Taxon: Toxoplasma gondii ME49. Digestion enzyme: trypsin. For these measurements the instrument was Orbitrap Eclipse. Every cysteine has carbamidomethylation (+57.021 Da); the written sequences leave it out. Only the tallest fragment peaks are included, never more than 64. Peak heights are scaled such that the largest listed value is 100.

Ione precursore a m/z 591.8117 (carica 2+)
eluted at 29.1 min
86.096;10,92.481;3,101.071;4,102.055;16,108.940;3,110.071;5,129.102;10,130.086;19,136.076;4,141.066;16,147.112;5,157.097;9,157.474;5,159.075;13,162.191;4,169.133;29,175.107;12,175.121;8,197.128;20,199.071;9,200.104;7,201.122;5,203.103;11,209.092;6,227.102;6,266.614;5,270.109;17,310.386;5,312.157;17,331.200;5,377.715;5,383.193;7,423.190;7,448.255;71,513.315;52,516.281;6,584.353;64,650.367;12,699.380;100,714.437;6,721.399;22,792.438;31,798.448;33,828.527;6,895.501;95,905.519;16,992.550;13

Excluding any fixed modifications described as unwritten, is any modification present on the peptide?
Nope.

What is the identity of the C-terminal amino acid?
Arginine [R].

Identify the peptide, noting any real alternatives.
ASEPVDAPIQR
Posterior probability: 0.99

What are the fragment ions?
imm(L/I) = 86.096, imm(Q) = 101.071, imm(E) = 102.055, b2-H2O+ = 141.066, b2+ = 159.075, internal-PV-CO = 169.133, y1+ = 175.121, internal-PV = 197.128, internal-EP-H2O = 209.092, internal-EP = 227.102, b3-H2O+ = 270.109, internal-PVD = 312.157, internal-PVDA = 383.193, y8++ = 448.255, y4+ = 513.315, y5+ = 584.353, y6+ = 699.380, y7+ = 798.448, y8+ = 895.501
Likely also present: TTGGTM[+15.9949]DTSLAAYRPSK/3 at m/z 591.62, with y1+ = 147.112, b2+ = 203.103, y3+ = 331.200, y5+ = 650.367, y6+ = 721.399, y7+ = 792.438, y8+ = 905.519, y9+ = 992.550